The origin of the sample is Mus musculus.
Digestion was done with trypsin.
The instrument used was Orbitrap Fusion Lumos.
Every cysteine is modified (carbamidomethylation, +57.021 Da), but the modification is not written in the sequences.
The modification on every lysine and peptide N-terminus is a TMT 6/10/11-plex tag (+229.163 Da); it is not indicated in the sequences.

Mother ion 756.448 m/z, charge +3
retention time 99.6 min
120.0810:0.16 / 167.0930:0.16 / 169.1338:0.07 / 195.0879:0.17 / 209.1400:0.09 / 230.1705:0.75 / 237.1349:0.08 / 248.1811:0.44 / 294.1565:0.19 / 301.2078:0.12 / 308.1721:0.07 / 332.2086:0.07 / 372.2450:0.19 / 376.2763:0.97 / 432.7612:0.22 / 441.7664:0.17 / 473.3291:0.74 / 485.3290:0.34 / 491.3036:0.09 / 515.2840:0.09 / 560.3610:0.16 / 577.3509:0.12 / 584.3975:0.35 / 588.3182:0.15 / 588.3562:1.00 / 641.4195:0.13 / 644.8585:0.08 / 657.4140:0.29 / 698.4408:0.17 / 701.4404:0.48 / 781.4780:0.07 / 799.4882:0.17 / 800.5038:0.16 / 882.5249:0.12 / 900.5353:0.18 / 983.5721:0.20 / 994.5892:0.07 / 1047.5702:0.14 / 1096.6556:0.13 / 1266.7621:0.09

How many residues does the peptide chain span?
It contains 18 residues.

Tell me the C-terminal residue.
K, that is, lysine.

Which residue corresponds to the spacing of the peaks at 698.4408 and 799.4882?
Measured gap 101.0474 versus residue mass 101.0477: a match to threonine (T).

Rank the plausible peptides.
AALVGGTTM[Oxidation]IIGHVLPDK
How sure: 0.99
Other possibilities: nothing close

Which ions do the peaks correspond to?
{"167.0930": "internal-GH-28", "195.0879": "internal-GH", "209.1400": "internal-HV-28", "230.1705": "tag ion", "237.1349": "internal-HV", "294.1565": "internal-GHV", "301.2078": "b1", "308.1721": "internal-IGH", "372.2450": "b2", "376.2763": "y1", "485.3290": "b3", "491.3036": "y2", "584.3975": "b4", "588.3562": "y3", "641.4195": "b5", "698.4408": "b6", "701.4404": "y4", "781.4780": "b7-18", "799.4882": "b7", "800.5038": "y5", "882.5249": "b8-18", "900.5353": "b8", "983.5721": "b9-64", "994.5892": "y7", "1047.5702": "b9", "1096.6556": "b10-64", "1266.7621": "b12-64"}